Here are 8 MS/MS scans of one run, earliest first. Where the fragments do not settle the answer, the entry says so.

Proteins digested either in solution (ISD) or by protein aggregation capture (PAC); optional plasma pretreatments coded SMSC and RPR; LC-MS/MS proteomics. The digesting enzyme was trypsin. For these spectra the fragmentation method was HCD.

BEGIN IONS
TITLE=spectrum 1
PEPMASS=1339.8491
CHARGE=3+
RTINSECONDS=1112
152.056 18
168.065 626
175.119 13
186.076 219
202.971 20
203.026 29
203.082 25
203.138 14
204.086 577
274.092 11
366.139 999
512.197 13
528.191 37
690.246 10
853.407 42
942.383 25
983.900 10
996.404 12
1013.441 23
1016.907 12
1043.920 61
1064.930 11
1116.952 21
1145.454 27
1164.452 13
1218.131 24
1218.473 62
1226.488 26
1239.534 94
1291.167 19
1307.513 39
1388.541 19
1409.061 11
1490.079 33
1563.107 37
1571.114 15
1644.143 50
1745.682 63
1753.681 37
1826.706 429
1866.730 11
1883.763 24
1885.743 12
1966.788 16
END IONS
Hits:
  GPN[Glycan:HexNAc5Hex6Fuc1]C[Carbamidomethyl]SEPEC[Carbamidomethyl]PGNC[Carbamidomethyl]HLR	0.90
PTMs: an N-glycan of composition HexNAc5Hex6Fuc1 on N3, carbamidomethylation on C4, carbamidomethylation on C9 and carbamidomethylation on C13
Calculated mass: 4016.5226 Da
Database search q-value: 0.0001
Ion assignments: 168.065 is HexNAc-2H2O; 175.119 is y1; 186.076 is HexNAc-H2O; 204.086 is HexNAc; 366.139 is HexHexNAc; 512.197 is HexHexNAcFuc; 528.191 is Hex2HexNAc; 853.407 is y7; 942.383 is Y0++; 996.404 is y8-NH3; 1013.441 is y8; 1043.920 is Y1++; 1116.952 is Y1+Fuc++; 1145.454 is Y2++; 1226.488 is Y3++; 1239.534 is y10; 1307.513 is Y4++; 1388.541 is Y5++; 1883.763 is Y0

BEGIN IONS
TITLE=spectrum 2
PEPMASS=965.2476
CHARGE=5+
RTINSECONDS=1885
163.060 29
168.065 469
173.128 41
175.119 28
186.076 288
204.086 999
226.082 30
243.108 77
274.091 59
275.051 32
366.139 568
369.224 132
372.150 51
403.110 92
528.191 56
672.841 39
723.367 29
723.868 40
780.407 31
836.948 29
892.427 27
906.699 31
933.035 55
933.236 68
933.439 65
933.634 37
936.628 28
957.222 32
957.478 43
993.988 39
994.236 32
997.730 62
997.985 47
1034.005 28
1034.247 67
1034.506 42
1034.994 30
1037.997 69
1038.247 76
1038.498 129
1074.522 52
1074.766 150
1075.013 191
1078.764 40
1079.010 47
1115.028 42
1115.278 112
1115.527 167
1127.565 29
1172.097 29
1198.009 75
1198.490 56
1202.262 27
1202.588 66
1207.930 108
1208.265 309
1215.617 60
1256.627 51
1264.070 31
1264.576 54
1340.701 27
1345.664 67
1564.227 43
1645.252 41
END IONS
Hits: unknown

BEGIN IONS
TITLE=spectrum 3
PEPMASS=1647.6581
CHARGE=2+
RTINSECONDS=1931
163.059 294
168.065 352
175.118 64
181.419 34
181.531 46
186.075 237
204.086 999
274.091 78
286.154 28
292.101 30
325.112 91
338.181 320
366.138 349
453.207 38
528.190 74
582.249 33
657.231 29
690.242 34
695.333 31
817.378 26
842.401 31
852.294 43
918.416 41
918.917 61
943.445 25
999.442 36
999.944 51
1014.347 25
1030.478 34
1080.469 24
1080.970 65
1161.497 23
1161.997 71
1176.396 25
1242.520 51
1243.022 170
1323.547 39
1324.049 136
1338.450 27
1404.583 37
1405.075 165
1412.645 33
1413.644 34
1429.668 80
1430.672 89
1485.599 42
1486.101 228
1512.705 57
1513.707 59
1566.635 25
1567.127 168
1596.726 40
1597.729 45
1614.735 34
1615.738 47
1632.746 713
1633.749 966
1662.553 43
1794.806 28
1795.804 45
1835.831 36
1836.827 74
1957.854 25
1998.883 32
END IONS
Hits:
  VWNSTFIEDYR with an N-glycan of about 1865 Da, composition not settled	0.90
Ion assignments: 168.065 is HexNAc-2H2O; 175.118 is y1; 186.075 is HexNAc-H2O; 204.086 is HexNAc; 286.154 is b2; 338.181 is y2; 366.138 is HexHexNAc; 453.207 is y3; 528.190 is Hex2HexNAc; 582.249 is y4; 695.333 is y5; 842.401 is y6; 918.416 is Y2++; 918.917 is Y2++ M+1; 943.445 is y7; 999.442 is Y3++; 999.944 is Y3++ M+1; 1030.478 is y8; 1080.469 is Y4++; 1161.497 is Y5++; 1429.668 is Y0; 1430.672 is Y0 M+1; 1632.746 is Y1; 1633.749 is Y1 M+1; 1835.831 is Y2; 1836.827 is Y2 M+1

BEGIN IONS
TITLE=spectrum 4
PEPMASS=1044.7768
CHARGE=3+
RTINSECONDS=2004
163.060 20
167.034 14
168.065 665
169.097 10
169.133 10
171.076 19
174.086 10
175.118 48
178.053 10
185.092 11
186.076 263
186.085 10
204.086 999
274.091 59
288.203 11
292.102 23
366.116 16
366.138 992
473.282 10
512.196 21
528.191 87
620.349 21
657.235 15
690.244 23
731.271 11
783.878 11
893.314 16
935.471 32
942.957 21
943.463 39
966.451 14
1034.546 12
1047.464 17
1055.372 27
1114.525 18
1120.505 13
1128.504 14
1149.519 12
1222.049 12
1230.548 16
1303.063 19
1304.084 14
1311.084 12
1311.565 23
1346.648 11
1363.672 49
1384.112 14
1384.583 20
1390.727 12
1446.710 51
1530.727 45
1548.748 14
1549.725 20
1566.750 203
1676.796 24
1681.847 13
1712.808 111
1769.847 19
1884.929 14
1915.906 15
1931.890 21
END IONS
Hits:
  NNTVWEFANIR, glycosylated (about 1769 Da of glycan, composition uncertain)	0.90
Ion assignments: 168.065 is HexNAc-2H2O; 175.118 is y1; 186.076 is HexNAc-H2O; 186.085 is int AN; 204.086 is HexNAc; 288.203 is y2; 366.138 is HexHexNAc; 473.282 is y4; 512.196 is HexHexNAcFuc; 528.191 is Hex2HexNAc; 620.349 is y5; 783.878 is Y1++; 935.471 is y7; 966.451 is Y3++; 1034.546 is y8; 1047.464 is Y4++; 1128.504 is Y5++; 1363.672 is Y0; 1566.750 is Y1; 1712.808 is Y1+Fuc; 1931.890 is Y3

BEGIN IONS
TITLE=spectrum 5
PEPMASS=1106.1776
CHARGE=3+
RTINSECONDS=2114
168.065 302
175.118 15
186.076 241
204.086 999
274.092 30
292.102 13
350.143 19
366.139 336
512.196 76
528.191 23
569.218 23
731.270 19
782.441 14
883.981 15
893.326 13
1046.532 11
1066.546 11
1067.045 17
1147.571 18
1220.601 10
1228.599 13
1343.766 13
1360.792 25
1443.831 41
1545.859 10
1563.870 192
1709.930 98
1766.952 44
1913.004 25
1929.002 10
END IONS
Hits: unknown

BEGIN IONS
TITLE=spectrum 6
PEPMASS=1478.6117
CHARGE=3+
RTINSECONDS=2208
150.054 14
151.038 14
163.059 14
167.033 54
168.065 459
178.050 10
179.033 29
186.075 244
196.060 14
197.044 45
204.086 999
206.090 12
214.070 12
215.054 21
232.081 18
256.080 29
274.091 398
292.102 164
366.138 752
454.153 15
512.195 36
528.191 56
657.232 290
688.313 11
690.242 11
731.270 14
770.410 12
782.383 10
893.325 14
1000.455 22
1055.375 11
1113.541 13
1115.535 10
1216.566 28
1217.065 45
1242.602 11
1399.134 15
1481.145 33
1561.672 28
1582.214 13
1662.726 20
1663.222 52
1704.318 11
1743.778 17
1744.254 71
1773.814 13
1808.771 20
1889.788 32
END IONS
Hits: unassigned

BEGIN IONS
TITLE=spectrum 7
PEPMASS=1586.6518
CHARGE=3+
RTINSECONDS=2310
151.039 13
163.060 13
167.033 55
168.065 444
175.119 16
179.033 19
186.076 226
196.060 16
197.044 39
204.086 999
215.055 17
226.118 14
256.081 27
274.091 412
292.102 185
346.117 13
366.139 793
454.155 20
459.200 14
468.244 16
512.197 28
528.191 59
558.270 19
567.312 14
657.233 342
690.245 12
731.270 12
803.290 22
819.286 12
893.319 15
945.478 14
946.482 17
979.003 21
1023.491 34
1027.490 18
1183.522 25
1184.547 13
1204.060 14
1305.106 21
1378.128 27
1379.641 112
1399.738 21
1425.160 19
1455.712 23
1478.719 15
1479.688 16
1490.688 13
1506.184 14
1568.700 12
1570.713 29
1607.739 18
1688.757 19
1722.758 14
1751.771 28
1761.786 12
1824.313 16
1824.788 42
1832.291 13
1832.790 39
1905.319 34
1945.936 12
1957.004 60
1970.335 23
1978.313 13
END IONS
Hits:
  N[Glycan:HexNAc4Hex5Fuc1NeuAc2]VSC[Carbamidomethyl]PQLEVPVC[Carbamidomethyl]PSGFQLSC[Carbamidomethyl]K selected as M+1	0.90
PTMs: an N-glycan of composition HexNAc4Hex5Fuc1NeuAc2 on N1, carbamidomethylation on C4, carbamidomethylation on C12 and carbamidomethylation on C20
Calculated mass: 4755.9481 Da
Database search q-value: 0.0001
Ion assignments: 168.065 is HexNAc-2H2O; 186.076 is HexNAc-H2O; 204.086 is HexNAc; 226.118 is int PQ; 274.091 is NeuAc-H2O; 292.102 is NeuAc; 366.139 is HexHexNAc; 468.244 is int PQLE; 512.197 is HexHexNAcFuc; 528.191 is Hex2HexNAc; 567.312 is int PQLEV; 657.233 is HexHexNAcNeuAc; 1023.491 is y9; 1027.490 is b9; 1183.522 is y10; 1305.106 is Y1++; 1378.128 is Y1+Fuc++; 1379.641 is y12; 1478.719 is y13; 1479.688 is Y2+Fuc++; 1568.700 is Y4++; 1607.739 is y14; 1945.936 is y17

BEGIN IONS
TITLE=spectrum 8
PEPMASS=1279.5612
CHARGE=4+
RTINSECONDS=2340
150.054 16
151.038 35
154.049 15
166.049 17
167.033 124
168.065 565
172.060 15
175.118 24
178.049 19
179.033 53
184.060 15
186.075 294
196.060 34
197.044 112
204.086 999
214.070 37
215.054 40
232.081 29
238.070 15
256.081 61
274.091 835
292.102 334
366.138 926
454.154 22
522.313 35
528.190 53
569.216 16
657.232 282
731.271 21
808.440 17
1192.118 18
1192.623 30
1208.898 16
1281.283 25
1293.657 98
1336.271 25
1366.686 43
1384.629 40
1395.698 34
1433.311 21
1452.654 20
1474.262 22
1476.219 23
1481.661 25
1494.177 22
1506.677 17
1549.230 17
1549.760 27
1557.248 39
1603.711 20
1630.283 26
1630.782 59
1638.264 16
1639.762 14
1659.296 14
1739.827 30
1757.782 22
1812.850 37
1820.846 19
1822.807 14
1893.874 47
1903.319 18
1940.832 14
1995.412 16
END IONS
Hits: no confident match